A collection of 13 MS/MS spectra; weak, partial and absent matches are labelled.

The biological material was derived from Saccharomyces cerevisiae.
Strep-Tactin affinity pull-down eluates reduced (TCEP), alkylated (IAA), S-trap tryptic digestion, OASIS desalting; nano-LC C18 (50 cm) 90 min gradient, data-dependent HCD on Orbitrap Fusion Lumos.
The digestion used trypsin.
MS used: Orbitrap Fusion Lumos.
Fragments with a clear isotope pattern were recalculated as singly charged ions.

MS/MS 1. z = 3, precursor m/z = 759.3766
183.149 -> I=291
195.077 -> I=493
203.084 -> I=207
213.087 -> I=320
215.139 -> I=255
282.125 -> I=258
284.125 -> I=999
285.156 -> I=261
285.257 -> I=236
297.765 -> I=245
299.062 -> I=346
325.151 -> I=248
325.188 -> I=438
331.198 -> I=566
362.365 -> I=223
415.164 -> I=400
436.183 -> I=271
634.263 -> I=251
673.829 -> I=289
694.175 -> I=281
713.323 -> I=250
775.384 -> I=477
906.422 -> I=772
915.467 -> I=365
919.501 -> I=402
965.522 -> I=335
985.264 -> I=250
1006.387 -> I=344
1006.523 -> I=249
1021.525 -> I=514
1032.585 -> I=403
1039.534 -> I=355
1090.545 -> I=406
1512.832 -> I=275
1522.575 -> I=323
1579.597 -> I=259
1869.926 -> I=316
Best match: QPGSTIVAGDIM(+15.99)AIMTLDDPSK - 60%
Marked peaks: y3 at 331.198, y7 at 775.384, y8 at 906.422, y10 at 1090.545, b11 at 1039.534, b11-H2O at 1021.525

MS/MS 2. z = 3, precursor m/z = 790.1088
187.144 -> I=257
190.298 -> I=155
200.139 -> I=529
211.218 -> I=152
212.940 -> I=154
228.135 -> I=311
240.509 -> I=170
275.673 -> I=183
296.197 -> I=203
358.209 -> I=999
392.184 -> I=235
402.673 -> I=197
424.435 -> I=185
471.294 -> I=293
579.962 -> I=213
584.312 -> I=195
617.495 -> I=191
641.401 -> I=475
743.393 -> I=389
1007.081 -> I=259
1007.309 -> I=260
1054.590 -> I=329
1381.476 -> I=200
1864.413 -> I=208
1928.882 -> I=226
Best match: NISLTDVPVVYLDAVQGLLPNK - 90%
Marked peaks: y3 at 358.209, y4 at 471.294, y6 at 641.401, y10 at 1054.590, b2 at 228.135, b7 at 743.393, a2 at 200.139, int(VPV) at 296.197, int(YLD) at 392.184

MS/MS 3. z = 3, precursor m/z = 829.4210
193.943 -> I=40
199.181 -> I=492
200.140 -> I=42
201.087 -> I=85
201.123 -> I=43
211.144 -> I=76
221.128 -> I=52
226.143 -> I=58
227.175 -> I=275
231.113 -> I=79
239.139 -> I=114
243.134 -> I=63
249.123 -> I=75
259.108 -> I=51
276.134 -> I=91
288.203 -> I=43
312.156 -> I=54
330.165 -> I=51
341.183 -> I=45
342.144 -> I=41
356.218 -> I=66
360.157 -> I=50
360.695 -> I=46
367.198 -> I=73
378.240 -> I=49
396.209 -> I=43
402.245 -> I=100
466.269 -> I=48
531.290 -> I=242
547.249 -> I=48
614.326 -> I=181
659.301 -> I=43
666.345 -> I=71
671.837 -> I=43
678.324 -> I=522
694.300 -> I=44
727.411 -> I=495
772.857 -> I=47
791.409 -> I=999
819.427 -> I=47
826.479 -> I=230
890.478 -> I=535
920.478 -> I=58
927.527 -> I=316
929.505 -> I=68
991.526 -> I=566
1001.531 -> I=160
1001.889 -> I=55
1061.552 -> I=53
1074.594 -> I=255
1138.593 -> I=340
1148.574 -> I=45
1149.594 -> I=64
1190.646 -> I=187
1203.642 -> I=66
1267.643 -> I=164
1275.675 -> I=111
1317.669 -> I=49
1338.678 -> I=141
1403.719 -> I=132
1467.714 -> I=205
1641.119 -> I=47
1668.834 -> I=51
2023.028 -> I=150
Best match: LIESTFQTVEAEFTVLM(+15.99)ENIR - 99%
Marked peaks: y2 at 288.203, y3 at 402.245, y4 at 531.290, y5 at 678.324, y6 at 791.409, y6²⁺ at 396.209, y7 at 890.478, y8 at 991.526, y9 at 1138.593, y10 at 1267.643, y11 at 1338.678, y12 at 1467.714, b2 at 227.175, b3 at 356.218, b7 at 819.427, b8 at 920.478, b10 at 1148.574, y5-CH4SO at 614.326, y6-CH4SO at 727.411, y7-CH4SO at 826.479, y8-CH4SO at 927.527, y9-CH4SO at 1074.594, y10-CH4SO at 1203.642, y12-CH4SO at 1403.719, b9-H2O at 1001.531, a2 at 199.181, int(EA) at 201.087, int(TV) at 201.123, int(TF-CO) at 221.128, int(TF-H2O) at 231.113, int(IE) at 243.134, int(TF) at 249.123, int(FQ) at 276.134, int(IES-H2O) at 312.156, int(IES) at 330.165

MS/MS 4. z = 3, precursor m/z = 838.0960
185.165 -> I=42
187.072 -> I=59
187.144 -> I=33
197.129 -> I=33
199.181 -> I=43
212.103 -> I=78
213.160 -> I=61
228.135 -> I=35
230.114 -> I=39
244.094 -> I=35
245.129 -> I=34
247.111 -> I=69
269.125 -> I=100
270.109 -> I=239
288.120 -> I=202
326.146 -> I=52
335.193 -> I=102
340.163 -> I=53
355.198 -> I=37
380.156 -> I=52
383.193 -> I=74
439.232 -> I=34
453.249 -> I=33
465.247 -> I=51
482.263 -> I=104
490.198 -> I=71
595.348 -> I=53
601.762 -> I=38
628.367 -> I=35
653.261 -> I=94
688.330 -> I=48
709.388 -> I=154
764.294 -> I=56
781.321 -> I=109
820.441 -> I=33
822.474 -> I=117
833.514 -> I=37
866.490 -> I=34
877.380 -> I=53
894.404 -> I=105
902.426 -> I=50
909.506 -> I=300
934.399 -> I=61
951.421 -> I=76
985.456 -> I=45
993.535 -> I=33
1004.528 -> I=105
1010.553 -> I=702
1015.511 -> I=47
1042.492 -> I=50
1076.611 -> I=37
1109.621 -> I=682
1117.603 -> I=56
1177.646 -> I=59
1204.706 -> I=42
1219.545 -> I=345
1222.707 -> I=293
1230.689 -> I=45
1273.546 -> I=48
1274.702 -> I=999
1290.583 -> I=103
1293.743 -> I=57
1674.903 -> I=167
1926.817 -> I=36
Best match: VM(+15.99)ENYQLGPNGAIVTSLNLFSTK - 99%
Marked peaks: y3 at 335.193, y4 at 482.263, y5 at 595.348, y6 at 709.388, y6²⁺ at 355.198, y7 at 822.474, y8 at 909.506, y9 at 1010.553, y10 at 1109.621, y11 at 1222.707, y12 at 1293.743, y17²⁺ at 866.490, b2 at 247.111, b4 at 490.198, b5 at 653.261, b6 at 781.321, b7 at 894.404, b8 at 951.421, b11 at 1219.545, b12 at 1290.583, y9-NH3 at 993.535, y11-H2O at 1204.706, b6-NH3 at 764.294, b7-NH3 at 877.380, b8-NH3 at 934.399, b12-NH3 at 1273.546, int(IV-CO) at 185.165, int(PN) at 212.103, int(IV) at 213.160, int(LN) at 228.135, int(EN) at 244.094, int(GPN) at 269.125, int(GPNG) at 326.146, int(PNGA) at 340.163, int(PNGAI) at 453.249

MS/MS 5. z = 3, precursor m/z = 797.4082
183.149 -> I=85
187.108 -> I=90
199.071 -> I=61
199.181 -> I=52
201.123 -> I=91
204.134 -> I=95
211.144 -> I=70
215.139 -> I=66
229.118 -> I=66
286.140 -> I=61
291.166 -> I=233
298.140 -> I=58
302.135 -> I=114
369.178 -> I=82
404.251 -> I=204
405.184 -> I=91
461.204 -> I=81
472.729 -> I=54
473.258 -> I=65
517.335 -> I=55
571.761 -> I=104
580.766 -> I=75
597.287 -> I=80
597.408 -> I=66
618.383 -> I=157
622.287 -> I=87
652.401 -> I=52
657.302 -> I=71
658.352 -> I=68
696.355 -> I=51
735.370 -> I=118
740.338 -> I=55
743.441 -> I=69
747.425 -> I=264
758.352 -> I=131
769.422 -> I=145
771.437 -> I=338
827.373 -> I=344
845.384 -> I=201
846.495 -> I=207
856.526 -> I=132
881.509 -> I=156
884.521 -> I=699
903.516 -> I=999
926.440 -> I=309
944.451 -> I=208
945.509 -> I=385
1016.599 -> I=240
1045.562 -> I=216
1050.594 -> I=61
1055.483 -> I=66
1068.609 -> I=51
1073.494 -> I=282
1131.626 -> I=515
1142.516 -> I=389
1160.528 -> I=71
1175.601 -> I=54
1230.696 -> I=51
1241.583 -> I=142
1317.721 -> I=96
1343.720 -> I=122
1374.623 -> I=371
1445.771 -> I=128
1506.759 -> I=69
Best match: TPVGAC(+57.02)ATSVESVDIGVETILSGK - 95%; else PTVGAC(+57.02)ATSVESVDIGVETILSGK - 5%
Marked peaks under the best match: y2 at 204.134, y3 at 291.166, y4 at 404.251, y5 at 517.335, y6 at 618.383, y7 at 747.425, y8 at 846.495, y9 at 903.516, y10 at 1016.599, y11 at 1131.626, y12 at 1230.696, y13 at 1317.721, b7 at 657.302, b8 at 758.352, b9 at 845.384, b10 at 944.451, b11 at 1073.494, b12 at 1160.528, b14 at 1374.623, y2-NH3 at 187.108, b8-H2O at 740.338, b9-H2O at 827.373, b10-H2O at 926.440, b11-H2O at 1055.483, b12-H2O at 1142.516, b13-H2O at 1241.583, int(LS) at 201.123, int(TI) at 215.139, int(VE) at 229.118, int(DIG) at 286.140, int(SVD) at 302.135

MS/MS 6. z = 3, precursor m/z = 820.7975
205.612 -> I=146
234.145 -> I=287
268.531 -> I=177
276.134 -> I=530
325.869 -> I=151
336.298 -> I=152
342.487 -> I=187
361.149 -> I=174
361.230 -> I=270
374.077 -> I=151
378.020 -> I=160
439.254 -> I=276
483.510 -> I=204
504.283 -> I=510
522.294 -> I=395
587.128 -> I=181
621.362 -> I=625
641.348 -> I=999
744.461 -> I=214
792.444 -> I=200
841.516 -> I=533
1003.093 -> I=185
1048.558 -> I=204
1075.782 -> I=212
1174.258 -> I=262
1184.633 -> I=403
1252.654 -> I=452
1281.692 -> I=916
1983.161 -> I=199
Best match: (-17.03)-QIITTVLLNVTPPDMPGINLISK - 90%
Marked peaks: y2 at 234.145, y7 at 744.461, y8 at 841.516, y11 at 1184.633, y12 at 1281.692, y12²⁺ at 641.348, b4 at 439.254, b5-H2O at 522.294, b6-H2O at 621.362

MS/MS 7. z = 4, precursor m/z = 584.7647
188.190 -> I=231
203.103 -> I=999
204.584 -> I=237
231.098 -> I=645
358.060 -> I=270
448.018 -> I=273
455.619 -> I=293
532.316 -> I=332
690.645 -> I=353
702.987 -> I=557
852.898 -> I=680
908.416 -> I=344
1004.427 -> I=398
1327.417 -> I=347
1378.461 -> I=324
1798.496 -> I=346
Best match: TEGSEQEGENEKDEEIKQEK - 60%
Marked peaks: y4 at 532.316, y14²⁺ at 852.898, b2 at 231.098, y15-NH3²⁺ at 908.416, a2 at 203.103

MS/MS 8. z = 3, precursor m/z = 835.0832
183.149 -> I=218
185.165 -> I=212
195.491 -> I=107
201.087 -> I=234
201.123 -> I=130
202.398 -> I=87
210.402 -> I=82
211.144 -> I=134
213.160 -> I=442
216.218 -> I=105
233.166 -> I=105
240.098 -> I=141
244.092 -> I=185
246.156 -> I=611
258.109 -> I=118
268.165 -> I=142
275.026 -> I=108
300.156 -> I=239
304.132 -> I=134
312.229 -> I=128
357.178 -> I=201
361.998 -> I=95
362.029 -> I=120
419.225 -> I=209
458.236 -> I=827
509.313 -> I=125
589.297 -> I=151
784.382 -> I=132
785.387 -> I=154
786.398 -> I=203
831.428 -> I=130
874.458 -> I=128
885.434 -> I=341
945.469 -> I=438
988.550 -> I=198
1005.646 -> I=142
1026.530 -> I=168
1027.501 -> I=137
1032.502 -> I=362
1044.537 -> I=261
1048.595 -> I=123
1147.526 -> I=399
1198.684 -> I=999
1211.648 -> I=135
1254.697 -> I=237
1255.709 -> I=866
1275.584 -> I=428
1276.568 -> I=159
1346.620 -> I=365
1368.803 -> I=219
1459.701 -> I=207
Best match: QELAFIENVIAQDFTTTYSANK - 99%
Marked peaks: y4 at 419.225, y7 at 784.382, y8 at 885.434, y9 at 1032.502, y10 at 1147.526, y11 at 1275.584, y12 at 1346.620, y13 at 1459.701, b2 at 258.109, b5 at 589.297, b7 at 831.428, b8 at 945.469, b9 at 1044.537, b2-H2O at 240.098, b9-H2O at 1026.530, b9-NH3 at 1027.501, int(IEN) at 357.178

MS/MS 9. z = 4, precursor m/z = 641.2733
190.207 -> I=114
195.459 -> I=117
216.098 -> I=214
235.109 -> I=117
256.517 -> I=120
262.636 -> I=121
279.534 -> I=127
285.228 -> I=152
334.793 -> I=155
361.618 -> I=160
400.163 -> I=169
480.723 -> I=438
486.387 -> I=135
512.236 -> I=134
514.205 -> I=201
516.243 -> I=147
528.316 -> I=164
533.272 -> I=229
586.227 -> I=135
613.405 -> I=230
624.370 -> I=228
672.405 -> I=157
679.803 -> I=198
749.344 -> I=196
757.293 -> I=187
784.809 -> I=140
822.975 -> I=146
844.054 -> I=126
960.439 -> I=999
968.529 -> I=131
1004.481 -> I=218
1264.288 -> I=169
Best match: DFHNENTNNTQESAPNTDDRDK - 90%
Marked peaks: y4 at 533.272, y6 at 749.344, y8 at 960.439, y8²⁺ at 480.723, y9²⁺ at 516.243, b3 at 400.163, b4 at 514.205, b6 at 757.293, y12-NH3²⁺ at 679.803, a2 at 235.109, int(NT) at 216.098

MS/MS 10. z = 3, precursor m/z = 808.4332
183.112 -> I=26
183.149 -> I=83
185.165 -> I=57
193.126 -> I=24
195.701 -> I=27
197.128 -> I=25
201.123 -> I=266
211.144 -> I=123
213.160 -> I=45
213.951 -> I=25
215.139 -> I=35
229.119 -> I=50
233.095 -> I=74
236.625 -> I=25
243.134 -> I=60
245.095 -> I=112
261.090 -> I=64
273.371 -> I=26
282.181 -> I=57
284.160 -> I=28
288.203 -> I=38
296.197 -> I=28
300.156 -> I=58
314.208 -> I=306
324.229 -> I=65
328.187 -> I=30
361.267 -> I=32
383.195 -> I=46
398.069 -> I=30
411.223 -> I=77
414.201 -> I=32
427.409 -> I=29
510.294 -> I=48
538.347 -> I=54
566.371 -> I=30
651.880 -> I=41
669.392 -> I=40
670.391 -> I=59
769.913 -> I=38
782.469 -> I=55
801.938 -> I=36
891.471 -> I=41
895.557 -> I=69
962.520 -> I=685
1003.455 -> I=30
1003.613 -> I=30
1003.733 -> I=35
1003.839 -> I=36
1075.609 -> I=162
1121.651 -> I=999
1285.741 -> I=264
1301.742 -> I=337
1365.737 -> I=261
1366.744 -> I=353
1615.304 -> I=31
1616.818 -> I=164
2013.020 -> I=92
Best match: SILVTMLEGNPM(+15.99)PELLMHIIR - 85%
Marked peaks: y2 at 288.203, y4 at 538.347, y5 at 669.392, y6 at 782.469, y7 at 895.557, y9 at 1121.651, y11 at 1365.737, b2 at 201.123, b3 at 314.208, y11-CH4SO at 1301.742, b2-H2O at 183.112, b3-H2O at 296.197, int(LEG) at 300.156, int(LEGN) at 414.201, y11 13C at 1366.744

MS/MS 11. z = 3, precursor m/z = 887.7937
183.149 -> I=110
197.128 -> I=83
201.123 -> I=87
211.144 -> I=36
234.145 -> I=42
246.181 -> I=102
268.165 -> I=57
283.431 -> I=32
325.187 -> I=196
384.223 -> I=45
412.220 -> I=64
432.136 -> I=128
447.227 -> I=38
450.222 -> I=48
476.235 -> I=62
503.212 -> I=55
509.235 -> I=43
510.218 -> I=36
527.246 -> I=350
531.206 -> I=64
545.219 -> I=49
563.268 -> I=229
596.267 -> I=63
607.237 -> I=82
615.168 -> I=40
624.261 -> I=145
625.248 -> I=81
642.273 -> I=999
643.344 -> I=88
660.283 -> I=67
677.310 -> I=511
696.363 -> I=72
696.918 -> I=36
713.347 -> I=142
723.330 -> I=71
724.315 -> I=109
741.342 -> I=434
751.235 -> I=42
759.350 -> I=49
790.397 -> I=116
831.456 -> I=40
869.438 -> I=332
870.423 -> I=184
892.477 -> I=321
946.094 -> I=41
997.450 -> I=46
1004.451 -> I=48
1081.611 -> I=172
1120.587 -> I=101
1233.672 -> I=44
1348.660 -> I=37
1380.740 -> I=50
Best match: DIQEDNSVIPVAFLDIPVFVTDSK - 90%
Marked peaks: y2 at 234.145, y4 at 450.222, y8 at 892.477, y10 at 1120.587, y11 at 1233.672, y12 at 1380.740, b9-NH3 at 997.450, a2 at 201.123

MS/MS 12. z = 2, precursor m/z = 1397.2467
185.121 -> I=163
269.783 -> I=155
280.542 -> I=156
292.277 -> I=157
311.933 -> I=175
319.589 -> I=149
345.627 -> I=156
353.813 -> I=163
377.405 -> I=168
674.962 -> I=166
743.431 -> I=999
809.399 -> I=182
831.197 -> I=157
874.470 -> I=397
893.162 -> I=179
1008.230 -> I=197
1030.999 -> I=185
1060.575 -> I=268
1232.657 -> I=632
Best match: QTVLFFQNTLQQIATSVMPVTADLK - 60%
Marked peaks: y7 at 743.431, y8 at 874.470, y10 at 1060.575, y12 at 1232.657

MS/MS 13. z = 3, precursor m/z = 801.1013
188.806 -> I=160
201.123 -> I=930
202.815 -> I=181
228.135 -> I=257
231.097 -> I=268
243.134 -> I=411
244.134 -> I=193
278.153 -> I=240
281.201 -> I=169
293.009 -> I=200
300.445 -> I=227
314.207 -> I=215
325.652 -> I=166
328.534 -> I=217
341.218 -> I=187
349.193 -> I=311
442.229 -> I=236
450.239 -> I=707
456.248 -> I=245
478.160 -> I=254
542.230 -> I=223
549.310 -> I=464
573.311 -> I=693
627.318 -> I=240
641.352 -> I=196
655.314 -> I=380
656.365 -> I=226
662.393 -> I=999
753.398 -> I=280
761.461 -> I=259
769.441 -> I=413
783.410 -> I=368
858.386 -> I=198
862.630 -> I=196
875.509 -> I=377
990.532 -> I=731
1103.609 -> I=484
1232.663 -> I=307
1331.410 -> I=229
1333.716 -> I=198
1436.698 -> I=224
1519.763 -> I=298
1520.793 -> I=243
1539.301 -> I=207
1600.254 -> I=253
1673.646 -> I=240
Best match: SLLEVNLIDATELDNVLVTAMK - 99%
Marked peaks: y2 at 278.153, y3 at 349.193, y4 at 450.239, y5 at 549.310, y6 at 662.393, y7 at 761.461, y8 at 875.509, y9 at 990.532, y10 at 1103.609, y11 at 1232.663, y12 at 1333.716, y14 at 1519.763, b2 at 201.123, b3 at 314.207, b6 at 656.365, b7 at 769.441, int(NL) at 228.135, int(TE) at 231.097, int(LE) at 243.134, int(NLI) at 341.218, int(LDNV) at 442.229, int(LEVN) at 456.248